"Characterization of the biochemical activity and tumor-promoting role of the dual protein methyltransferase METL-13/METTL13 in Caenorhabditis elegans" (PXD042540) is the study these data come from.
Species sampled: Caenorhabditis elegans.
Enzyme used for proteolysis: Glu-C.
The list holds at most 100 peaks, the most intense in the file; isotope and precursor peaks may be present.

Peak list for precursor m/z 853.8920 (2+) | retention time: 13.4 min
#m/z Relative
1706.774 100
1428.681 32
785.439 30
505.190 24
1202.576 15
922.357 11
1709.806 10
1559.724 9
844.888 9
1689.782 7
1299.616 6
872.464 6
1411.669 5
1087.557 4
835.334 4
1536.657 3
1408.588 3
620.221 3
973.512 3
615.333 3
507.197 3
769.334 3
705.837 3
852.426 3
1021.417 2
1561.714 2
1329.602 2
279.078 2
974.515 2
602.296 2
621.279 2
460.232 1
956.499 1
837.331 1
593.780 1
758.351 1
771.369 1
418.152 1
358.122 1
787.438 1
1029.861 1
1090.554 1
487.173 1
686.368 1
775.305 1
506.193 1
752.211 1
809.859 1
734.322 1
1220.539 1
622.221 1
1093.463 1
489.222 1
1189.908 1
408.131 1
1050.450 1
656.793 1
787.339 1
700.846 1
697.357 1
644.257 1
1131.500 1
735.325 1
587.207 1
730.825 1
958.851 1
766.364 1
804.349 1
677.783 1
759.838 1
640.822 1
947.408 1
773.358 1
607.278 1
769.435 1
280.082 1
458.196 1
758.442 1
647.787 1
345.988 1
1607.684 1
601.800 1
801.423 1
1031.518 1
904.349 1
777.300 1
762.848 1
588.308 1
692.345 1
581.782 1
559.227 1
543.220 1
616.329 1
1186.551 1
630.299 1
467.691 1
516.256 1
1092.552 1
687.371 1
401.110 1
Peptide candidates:
- VAQGMKAVSTNDPEME - 99%
Modified residues: none
Calculated monoisotopic mass: 1705.7651 Da
Cleavages seen: 14 of 15
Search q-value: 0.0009
Source protein: Uncharacterized protein F54F2.9 (F54F2.9, P34454)
Order not fixed by the main ion series: G4-M5
Peak assignments: y4 (505.19), y5 (620.22), y8 (922.36), y9 (1021.42), y11 (1220.54), y13 (1408.59), y14 (1536.66), y15 (1607.68), y15^2+ (804.35), b6 (615.33), b7 (686.37), b8 (785.44), b9 (872.46), b10 (973.51), b11 (1087.56), b12 (1202.58), b12^2+ (601.80), b13 (1299.62), b14 (1428.68), b15 (1559.72), y8-18 (904.35), y14-18^2+ (759.84), b10-17 (956.50), b14-17 (1411.67), b14-18^2+ (705.84), b15-18^2+ (771.37), precursor-18^2+ (844.89), precursor (1706.77), y4 isotope (506.19), b7 isotope (687.37), b10 isotope (974.52)